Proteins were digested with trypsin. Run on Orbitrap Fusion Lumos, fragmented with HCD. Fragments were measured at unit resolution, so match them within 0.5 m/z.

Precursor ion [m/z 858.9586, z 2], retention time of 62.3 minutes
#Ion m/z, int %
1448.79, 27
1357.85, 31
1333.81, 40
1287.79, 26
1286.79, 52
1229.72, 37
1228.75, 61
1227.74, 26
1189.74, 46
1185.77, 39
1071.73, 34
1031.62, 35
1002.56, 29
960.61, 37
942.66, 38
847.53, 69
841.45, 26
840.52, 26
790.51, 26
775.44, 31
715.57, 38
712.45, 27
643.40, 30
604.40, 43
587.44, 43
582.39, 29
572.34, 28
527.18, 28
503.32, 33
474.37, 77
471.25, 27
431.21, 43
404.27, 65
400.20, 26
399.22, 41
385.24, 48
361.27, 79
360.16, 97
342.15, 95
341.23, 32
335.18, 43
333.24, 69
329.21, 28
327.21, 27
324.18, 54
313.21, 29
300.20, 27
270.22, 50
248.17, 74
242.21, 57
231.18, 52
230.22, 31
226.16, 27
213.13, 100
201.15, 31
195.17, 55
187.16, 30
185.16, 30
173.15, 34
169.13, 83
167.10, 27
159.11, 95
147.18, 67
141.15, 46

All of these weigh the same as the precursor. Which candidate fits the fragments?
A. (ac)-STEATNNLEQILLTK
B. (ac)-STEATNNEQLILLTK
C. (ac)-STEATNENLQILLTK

C, peptide (ac)-STEATNENLQILLTK.

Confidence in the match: 99%
Marked peaks:
* 147.18 = y1
* 248.17 = y2
* 474.37 = y4
* 587.44 = y5
* 715.57 = y6
* 942.66 = y8
* 1071.73 = y9
* 1185.77 = y10
* 1286.79 = y11
* 1357.85 = y12
* 231.18 = b2
* 360.16 = b3
* 431.21 = b4
* 775.44 = b7
* 1002.56 = b9
* 213.13 = b2-H2O
* 342.15 = b3-H2O
* 1287.79 = y11 M+1